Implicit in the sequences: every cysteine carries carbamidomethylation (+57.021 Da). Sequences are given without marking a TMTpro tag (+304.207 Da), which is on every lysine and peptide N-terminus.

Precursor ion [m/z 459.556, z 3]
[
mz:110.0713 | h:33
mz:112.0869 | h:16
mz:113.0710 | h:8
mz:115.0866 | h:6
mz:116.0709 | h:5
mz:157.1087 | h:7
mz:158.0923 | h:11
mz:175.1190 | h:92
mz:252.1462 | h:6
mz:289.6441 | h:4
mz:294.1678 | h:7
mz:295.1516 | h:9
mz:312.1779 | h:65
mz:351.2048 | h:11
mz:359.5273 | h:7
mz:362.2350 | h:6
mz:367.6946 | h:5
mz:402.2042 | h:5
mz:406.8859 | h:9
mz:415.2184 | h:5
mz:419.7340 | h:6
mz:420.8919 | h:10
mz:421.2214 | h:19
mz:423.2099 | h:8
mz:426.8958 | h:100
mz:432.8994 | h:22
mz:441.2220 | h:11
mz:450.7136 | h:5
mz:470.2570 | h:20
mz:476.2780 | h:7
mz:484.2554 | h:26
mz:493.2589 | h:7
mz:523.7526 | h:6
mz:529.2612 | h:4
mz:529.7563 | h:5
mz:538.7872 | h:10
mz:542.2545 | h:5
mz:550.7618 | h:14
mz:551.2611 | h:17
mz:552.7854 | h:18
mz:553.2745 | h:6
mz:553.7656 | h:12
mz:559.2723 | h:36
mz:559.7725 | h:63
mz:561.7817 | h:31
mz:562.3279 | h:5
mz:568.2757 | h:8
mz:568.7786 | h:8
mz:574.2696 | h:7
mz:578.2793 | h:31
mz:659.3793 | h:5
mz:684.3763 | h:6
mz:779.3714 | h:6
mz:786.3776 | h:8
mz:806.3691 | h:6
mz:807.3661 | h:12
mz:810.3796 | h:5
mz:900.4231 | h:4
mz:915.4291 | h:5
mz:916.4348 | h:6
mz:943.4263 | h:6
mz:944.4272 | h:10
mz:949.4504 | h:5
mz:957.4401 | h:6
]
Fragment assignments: 175.1190 -> y1, 312.1779 -> y2, 441.2220 -> y3, 578.2793 -> y4, 289.6441 -> y4 2+, 367.6946 -> y5 2+, 362.2350 -> b1, 476.2780 -> b2, 157.1087 -> y1-H2O, 158.0923 -> y1-NH3, 294.1678 -> y2-H2O, 295.1516 -> y2-NH3, 423.2099 -> y3-H2O, 402.2042 -> y6-H3PO4 2+, 351.2048 -> b4-H3PO4 2+, 419.7340 -> b5-H3PO4 2+, 484.2554 -> b6-H3PO4 2+, 552.7854 -> b7-H3PO4 2+, 426.8958 -> parent-H3PO4 3+, 110.0713 -> immonium H, 112.0869 -> immonium R-NH3
Top hit: GNS[Phospho]RHEHR
Confidence in the match: firm, 99%
Modifications: phosphorylation on S3
Calculated mass: 1375.6431 Da
Intensity explained: 51%
Protein: SPATS2-like protein (SPATS2L, Q9NUQ6)
Stretches of unproven order: none

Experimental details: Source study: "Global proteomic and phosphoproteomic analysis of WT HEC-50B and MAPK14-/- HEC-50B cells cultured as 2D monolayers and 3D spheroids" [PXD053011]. Species: Homo sapiens. Sample conditions: strain: HEC-50B; material: cells; time: 12 days culture; extract: phosphopeptides (Fe-NTA enrichment); mixed conditions: wild type and MAPK14 knockout, 2D monolayer and 3D spheroid; fraction: 4. The proteins were cleaved with trypsin. The peptide ions were fragmented by HCD; the mass spectrometer was Orbitrap Exploris 480.